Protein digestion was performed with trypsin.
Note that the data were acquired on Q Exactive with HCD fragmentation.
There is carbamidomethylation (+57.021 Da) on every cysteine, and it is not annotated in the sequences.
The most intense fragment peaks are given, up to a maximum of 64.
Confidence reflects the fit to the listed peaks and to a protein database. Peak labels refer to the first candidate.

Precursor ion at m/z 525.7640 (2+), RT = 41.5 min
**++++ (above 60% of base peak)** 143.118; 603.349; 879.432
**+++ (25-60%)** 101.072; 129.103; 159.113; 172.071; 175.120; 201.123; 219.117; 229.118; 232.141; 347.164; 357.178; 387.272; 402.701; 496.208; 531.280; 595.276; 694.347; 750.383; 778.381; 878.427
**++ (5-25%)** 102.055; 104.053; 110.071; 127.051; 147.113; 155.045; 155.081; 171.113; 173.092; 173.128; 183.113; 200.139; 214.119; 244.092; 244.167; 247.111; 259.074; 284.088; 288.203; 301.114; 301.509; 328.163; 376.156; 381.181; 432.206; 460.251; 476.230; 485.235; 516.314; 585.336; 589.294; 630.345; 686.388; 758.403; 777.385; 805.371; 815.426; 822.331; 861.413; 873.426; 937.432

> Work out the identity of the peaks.
147.11 y1 +K; 381.18 y3 +SM[Oxidation]; 496.21 y4 +D; 595.28 y5 +V; 694.35 y6 +V; 937.43 y8 +DQ; 229.12 b2 +LD; 357.18 b3 +Q; 129.10 y1-H2O; 432.21 y4-CH4SO; 531.28 y5-CH4SO; 630.35 y6-CH4SO; 758.40 y7-CH4SO; 805.37 y7-NH3; 402.70 y7-H2O^2+; 201.12 a2; 101.07 immonium Q; 104.05 immonium M

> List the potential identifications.
LDQVVDSM[Oxidation]K 90%

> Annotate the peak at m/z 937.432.
The ion y8 gives the peak at m/z 937.432; it corresponds to the last 8 residues (DQVVDSMK), charge 1+.